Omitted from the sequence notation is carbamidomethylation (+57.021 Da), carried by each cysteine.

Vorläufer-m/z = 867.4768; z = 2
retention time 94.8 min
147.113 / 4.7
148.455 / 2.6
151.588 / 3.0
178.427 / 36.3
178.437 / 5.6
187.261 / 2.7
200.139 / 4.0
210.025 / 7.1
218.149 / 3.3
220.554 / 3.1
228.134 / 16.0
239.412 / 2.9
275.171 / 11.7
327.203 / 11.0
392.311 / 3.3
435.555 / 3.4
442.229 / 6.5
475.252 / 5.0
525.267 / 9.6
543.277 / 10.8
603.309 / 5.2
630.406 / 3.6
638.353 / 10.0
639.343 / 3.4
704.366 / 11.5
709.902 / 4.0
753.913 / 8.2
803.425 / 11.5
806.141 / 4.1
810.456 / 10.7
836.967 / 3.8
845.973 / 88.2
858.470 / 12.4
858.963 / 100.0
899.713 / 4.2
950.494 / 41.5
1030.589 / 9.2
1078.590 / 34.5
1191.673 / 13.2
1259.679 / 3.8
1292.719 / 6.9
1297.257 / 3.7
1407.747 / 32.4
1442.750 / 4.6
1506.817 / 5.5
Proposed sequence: (carb)-ALVDTLKFVTQAEGAK, probability 85%
PTMs: carbamylation on the N-terminus
Molecular formula: C77H128N20O25
Monoisotopic mass: 1732.9360 Da
Mass error: +1.8 ppm
Share of listed intensity explained: 66%
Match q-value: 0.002
Protein: Apolipoprotein B-100 (APOB, P04114)
Position in protein: 1028-1043
Order taken from the database: A12-E13
Assigned peaks: {"y1": 147.113, "a2": 200.139, "y2": 218.149, "b2": 228.134, "y3": 275.171, "b3": 327.203, "b4": 442.229, "y5": 475.252, "b5-18": 525.267, "b5": 543.277, "y6": 603.309, "b6-18": 638.353, "y14^2": 753.913, "y8": 803.425, "y15^2": 810.456, "prec-18^2": 858.470, "prec-17^2": 858.963, "y9": 950.494, "b9": 1030.589, "y10": 1078.590, "y11": 1191.673, "y12": 1292.719, "y13": 1407.747, "b13-17": 1442.750, "y14": 1506.817}

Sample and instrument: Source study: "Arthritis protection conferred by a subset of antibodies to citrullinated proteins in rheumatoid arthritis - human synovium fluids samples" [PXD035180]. Organism of origin: Homo sapiens. Sample conditions: material: synovial fluid, immunoprecipitated; clinical group: rheumatoid arthritis. Protease used: trypsin. Mass spectrometer: Orbitrap Fusion Lumos. Fragmentation method: HCD.